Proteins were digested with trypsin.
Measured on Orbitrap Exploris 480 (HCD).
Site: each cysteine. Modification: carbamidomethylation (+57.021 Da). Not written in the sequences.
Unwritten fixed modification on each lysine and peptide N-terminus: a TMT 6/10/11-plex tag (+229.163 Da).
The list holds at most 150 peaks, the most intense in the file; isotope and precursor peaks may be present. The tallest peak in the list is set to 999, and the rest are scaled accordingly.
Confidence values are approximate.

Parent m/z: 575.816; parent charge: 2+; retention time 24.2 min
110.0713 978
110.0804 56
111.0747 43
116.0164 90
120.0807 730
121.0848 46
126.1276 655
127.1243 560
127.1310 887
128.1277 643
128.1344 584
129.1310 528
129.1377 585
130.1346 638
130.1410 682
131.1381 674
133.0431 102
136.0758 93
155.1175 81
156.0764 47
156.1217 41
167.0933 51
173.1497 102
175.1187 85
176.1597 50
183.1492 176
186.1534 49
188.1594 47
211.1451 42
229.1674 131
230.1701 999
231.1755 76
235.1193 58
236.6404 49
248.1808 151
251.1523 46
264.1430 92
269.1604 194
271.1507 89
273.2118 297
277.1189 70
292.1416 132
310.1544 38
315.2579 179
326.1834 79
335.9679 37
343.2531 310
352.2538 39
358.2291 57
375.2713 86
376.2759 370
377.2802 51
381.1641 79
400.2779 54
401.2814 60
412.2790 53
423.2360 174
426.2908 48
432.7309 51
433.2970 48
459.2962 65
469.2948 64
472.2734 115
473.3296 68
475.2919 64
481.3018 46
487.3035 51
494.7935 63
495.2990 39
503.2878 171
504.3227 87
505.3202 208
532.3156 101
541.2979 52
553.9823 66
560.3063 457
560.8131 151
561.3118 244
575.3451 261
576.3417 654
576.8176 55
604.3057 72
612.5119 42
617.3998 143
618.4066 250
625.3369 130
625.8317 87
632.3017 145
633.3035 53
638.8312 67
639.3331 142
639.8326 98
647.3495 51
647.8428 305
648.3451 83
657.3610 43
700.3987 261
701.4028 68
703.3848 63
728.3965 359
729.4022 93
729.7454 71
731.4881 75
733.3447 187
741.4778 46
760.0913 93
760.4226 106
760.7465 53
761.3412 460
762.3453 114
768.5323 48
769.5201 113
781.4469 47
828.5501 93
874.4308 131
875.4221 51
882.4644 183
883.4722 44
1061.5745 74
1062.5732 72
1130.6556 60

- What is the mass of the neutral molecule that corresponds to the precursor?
  1149.617 Da, where the mass equals 2 times (m/z − 1.00728).

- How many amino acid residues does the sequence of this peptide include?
  Length: 9 residues.

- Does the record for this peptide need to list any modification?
  No, none to report.

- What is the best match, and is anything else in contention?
  * LGCPAPGHL - near certain

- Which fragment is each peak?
  110.0713: H immonium | 111.0747: H immonium 13C | 126.1276: reporter | 127.1243: reporter | 127.1310: reporter | 128.1277: reporter | 128.1344: reporter | 129.1310: reporter | 129.1377: reporter | 130.1346: reporter | 130.1410: reporter | 131.1381: reporter | 133.0431: C(cam) immonium | 230.1701: cleaved tag | 231.1755: cleaved tag 13C | 251.1523: y2-H2O | 269.1604: y2 | 292.1416: int(PGH) | 315.2579: a1 | 326.1834: y3 | 343.2531: b1 | 400.2779: b2 | 423.2360: y4 | 532.3156: a3 | 560.3063: b3 | 561.3118: b3 13C | 657.3610: b4 | 700.3987: a5 | 701.4028: a5 13C | 728.3965: b5 | 729.4022: b5 13C | 882.4644: b7 | 883.4722: b7 13C

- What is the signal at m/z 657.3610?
  The peak at m/z 657.3610 is b4: the first 4 residues (LGCP), charge 1+.

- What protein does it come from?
  Vitronectin (VTN, P04004), residues 470 to 478.

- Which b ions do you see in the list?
  b1, b2, b3, b4, b5 and b7.

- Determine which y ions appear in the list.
  y2, y3 and y4.